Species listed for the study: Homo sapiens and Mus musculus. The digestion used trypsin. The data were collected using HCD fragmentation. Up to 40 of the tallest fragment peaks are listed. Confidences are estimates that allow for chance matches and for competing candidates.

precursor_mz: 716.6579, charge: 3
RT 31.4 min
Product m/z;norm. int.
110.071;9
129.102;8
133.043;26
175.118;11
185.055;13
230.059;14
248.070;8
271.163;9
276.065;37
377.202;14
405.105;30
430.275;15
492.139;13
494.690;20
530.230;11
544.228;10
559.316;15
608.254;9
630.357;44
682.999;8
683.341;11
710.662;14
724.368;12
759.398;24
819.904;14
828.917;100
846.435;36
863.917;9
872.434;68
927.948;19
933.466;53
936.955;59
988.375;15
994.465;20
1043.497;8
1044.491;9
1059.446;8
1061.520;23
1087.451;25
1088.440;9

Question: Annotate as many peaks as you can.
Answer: {"175.118": "y1", "430.275": "y4", "559.316": "y5", "630.357": "y6", "759.398": "y7", "846.435": "y8", "933.466": "y9", "1061.520": "y10", "828.917": "y15++", "872.434": "y16++", "936.955": "y17++", "994.465": "y18++", "276.065": "b2", "405.105": "b3", "492.139": "b4", "988.375": "b8", "494.690": "b8++", "1087.451": "b9", "544.228": "b9++", "608.254": "b10++", "271.163": "y5-H2O++", "1043.497": "y10-H2O", "1044.491": "y10-NH3", "819.904": "y15-H2O++", "863.917": "y16-NH3++", "927.948": "y17-H2O++", "133.043": "a1", "248.070": "a2", "1059.446": "a9", "710.662": "precursor-H2O+++", "724.368": "internal-PNREVQ"}

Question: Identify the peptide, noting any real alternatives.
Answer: C[Carbamidomethyl]DESPNREVQSSEAEALAR
Posterior probability: 99%

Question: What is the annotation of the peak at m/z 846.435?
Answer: m/z 846.435, ion y8, the last 8 residues (SEAEALAR), charge 1+.

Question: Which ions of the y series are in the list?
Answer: y1, y4, y5, y6, y7, y8, y9, y10, y15, y16, y17 and y18.